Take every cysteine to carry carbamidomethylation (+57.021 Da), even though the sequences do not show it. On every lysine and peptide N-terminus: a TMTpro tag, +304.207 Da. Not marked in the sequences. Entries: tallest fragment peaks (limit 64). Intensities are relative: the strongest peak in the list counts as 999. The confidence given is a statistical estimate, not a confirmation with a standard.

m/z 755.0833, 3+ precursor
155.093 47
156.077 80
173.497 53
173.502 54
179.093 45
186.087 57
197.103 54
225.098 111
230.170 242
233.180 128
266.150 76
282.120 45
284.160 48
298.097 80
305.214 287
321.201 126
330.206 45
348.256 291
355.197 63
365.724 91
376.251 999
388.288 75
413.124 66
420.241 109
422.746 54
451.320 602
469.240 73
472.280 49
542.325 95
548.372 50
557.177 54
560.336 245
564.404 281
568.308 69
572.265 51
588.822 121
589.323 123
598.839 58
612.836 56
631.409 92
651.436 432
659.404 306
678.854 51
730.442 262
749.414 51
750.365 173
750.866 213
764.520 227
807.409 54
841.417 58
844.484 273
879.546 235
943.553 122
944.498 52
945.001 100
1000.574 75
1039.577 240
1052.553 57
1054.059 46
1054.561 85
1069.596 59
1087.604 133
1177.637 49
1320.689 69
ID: APSVANVGSHCDLSLK [99%]
Molecular formula: C85[13C]14H165N23[15N]4O30S; Mass error: -0.3 ppm; Matched intensity: 80%; Backbone bonds with an ion: 14 of 15; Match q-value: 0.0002; Neutral mass: 2262.228 Da; Residues whose order the peaks leave open: P2-S3
Explained peaks:
  186.087 int. AN
  197.103 int. SH-CO
  225.098 int. SH
  266.150 int. PSV-H2O
  282.120 int. GSH
  284.160 int. PSV
  298.097 int. HC
  305.214 intact tag
  348.256 a1
  355.197 int. PSVA
  376.251 b1
  413.124 int. HCD
  451.320 y1
  469.240 int. PSVAN
  542.325 b3-H2O
  560.336 b3
  564.404 y2
  568.308 int. PSVANV
  588.822 y7 2+
  589.323 y7 2+ iso1
  612.836 b10 2+
  631.409 a4
  651.436 y3
  659.404 b4
  730.442 b5
  749.414 prec-NH3 3+
  750.365 b12 2+
  750.866 b12 2+ iso1
  764.520 y4
  841.417 b14-H2O 2+
  844.484 b6
  879.546 y5
  943.553 b7
  944.498 y15 2+
  945.001 y15 2+ iso1
  1000.574 b8
  1039.577 y6
  1069.596 b9-H2O
  1087.604 b9
  1320.689 y9

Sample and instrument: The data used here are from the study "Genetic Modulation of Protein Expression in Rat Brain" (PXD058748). The sample under study is from Rattus norvegicus. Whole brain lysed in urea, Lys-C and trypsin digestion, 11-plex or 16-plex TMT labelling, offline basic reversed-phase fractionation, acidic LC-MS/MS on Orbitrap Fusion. Conditions of this sample: material: whole brain. Proteins were proteolysed with trypsin. Acquired on Orbitrap Fusion with HCD.